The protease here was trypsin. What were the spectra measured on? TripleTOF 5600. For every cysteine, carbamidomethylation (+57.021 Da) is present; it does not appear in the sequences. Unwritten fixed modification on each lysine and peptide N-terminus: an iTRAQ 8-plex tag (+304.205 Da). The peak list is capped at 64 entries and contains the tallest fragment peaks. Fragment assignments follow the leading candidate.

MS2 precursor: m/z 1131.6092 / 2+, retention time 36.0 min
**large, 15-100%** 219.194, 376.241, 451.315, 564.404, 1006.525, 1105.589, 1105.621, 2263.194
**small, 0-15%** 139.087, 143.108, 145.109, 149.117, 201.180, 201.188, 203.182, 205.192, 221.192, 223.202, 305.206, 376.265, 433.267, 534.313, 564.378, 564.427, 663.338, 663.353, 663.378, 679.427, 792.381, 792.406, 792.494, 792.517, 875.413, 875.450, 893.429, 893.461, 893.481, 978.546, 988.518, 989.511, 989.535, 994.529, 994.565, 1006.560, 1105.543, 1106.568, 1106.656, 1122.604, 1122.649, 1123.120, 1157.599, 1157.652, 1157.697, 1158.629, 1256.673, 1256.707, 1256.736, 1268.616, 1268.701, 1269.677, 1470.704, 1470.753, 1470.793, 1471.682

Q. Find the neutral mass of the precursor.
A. First m/z − 1.00728, then × 2: 2261.204 Da.

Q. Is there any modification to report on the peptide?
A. Negative.

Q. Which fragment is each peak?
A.
451.315: y1 +K
564.404: y2 +L
679.427: y3 +D
792.517: y4 +I
994.565: y6 +SD
1157.652: y7 +Y
1256.707: y8 +V
376.241: b1 +A
433.267: b2 +G
534.313: b3 +T
663.353: b4 +E
792.406: b5 +E
893.461: b6 +T
1006.525: b7 +I
1105.589: b8 +V
1470.704: b11 +YSD
875.450: b6-H2O
988.518: b7-H2O
1122.604: parent-H2O²⁺
1123.120: parent-NH3²⁺

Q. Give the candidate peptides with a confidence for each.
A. AGTEETIVYSDIDLK
Probability correct: 99%

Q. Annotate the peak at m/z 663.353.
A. Peak at m/z 663.353, assigned b4: the first 4 residues (AGTE), charge 1+.

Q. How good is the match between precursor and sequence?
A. Theoretical m/z = 1131.6199, thus error = -9.4 ppm.